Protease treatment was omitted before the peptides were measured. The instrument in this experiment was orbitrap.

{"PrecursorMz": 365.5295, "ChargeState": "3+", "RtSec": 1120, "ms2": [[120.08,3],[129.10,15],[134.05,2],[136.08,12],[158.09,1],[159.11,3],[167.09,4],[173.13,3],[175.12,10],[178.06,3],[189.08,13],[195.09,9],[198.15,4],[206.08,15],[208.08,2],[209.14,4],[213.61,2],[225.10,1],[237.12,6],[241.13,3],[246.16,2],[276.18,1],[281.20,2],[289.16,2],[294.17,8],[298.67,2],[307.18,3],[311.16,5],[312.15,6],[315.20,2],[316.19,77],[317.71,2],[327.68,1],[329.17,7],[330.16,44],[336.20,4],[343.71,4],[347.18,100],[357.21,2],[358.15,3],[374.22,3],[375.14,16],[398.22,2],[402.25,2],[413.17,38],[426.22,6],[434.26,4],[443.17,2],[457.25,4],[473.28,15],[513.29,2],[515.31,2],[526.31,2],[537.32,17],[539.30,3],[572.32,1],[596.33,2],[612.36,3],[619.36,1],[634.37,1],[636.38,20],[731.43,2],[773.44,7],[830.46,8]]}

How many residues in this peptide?
9 amino acid residues.

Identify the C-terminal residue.
Arginine (R)

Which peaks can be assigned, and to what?
175.12 is y1+ +R; 246.16 is y2+ +A; 537.32 is y4+ +YK; 636.38 is y5+ +V; 773.44 is y6+ +H; 830.46 is y7+ +G; 158.09 is y1-NH3+; 619.36 is y5-NH3+; 237.12 is a2+; 136.08 is immonium Y

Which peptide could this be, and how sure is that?
TYGHVYKAR (confidence 99%)

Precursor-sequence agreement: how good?
The error is -0.2 ppm, given a calculated m/z of 365.5296.

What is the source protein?
Cyclin-dependent kinase 19 (CDK19, Q9BWU1), residues 31 to 39.

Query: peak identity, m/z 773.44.
The ion at m/z 773.44 is y6+, corresponding to the last 6 residues (HVYKAR), charge 1+.